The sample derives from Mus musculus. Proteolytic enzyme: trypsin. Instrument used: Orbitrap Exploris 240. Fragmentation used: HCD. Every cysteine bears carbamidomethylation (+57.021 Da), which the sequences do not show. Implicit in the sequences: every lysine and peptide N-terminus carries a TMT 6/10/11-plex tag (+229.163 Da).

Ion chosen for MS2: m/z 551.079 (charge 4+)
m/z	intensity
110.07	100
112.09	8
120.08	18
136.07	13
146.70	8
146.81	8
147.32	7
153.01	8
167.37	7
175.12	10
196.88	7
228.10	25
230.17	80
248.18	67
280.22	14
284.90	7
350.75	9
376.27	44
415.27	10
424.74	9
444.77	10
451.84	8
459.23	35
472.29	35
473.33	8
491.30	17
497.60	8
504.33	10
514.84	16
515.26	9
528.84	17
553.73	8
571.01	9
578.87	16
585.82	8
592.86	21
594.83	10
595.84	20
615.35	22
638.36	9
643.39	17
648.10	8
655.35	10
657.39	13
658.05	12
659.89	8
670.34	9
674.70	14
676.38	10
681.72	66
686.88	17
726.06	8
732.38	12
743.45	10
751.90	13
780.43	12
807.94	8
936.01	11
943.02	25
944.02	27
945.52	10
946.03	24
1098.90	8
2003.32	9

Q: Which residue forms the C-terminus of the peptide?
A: K, that is, lysine.

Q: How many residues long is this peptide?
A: 12 residues.

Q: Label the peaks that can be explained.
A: 112.09 is Imm-R-NH3, 230.17 is whole tag, 350.75 is b2++, 376.27 is y1, 415.27 is b3++, 444.77 is y5++, 472.29 is b4++, 491.30 is y2, 528.84 is b5++, 571.01 is b10+++, 592.86 is b6++, 657.39 is b7++, 686.88 is y9++, 743.45 is y4-NH3, 807.94 is y11++

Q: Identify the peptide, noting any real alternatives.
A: KIENLQEQLRDK
Estimated confidence: firm

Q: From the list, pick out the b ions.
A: b2, b3, b4, b5, b6, b7 and b10.

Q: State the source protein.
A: ERC protein 2 (Erc2, Q6PH08), residues 547 to 558 (other genes whose proteins hold it: 1).

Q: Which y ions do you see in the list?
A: y1, y2, y5, y9 and y11.

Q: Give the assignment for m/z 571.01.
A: The peak at m/z 571.01 is assigned to b10+++, which represents the first 10 residues (KIENLQEQLR), charge 3+.